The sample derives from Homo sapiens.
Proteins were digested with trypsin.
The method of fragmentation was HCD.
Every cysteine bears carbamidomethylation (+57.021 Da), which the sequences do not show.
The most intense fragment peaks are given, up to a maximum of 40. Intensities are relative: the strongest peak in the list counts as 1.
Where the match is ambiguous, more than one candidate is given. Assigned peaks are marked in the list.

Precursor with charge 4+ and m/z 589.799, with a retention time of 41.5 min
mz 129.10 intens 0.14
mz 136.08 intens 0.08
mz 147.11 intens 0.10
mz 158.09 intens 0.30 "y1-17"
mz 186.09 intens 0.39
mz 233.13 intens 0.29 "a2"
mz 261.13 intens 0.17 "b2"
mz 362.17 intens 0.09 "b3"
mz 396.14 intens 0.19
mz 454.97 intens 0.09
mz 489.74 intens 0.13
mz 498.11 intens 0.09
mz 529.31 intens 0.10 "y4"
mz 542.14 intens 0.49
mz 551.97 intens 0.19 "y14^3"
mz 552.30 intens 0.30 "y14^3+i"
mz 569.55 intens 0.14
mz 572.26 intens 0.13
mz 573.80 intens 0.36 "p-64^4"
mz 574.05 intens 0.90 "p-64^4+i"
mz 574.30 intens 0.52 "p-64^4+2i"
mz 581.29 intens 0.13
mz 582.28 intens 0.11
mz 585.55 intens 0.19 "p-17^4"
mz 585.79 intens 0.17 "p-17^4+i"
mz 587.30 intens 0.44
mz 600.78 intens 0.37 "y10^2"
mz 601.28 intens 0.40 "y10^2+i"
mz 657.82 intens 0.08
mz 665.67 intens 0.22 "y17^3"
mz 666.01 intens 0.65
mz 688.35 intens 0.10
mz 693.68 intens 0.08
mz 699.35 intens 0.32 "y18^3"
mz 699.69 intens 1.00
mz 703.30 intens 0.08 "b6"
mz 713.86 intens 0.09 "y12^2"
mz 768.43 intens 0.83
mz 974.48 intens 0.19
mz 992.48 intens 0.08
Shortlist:
* M[Oxidation]ITPEDVKLLPDDENTPEKR (prob. 0.90)
PTMs: oxidation on M1; Molecular formula: C100H166N26O37S; Explained intensity: 47%; Taxon: Homo sapiens; Residues whose order the peaks leave open: M1-I2, P4-D6, V7-K8, P11-T16, P17-R20